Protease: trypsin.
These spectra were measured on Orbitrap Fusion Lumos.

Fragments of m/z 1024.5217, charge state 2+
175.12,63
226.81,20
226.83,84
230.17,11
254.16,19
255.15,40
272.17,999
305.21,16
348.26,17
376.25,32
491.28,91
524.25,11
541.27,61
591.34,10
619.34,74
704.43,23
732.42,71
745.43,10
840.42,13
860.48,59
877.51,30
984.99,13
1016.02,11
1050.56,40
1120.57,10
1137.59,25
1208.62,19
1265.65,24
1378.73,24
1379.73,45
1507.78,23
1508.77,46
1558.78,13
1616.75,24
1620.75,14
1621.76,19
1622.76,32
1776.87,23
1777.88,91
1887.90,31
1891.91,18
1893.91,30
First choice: [+304.2071]-ADQIQW[+3.9949]SAGIEPGDPR
Match confidence: probable, 90%
Calculated monoisotopic mass: 2047.0295 Da
Share of listed intensity explained: 76%
Backbone bonds with an ion: 13 of 15
Precursor neutral mass: 2047.029 Da
Fragment annotation:
ion	m/z
y1	175.12
y2	272.17
y5	541.27
y8	840.42
b1	376.25
b2	491.28
b3	619.34
b4	732.42
b5	860.48
b6	1050.56
b7	1137.59
b8	1208.62
b9	1265.65
b10	1378.73
b11	1507.78
b14	1776.87
y2-H2O	254.16
y2-NH3	255.15
y5-NH3	524.25
a1	348.26
a3	591.34
a4	704.43
tag ion	305.21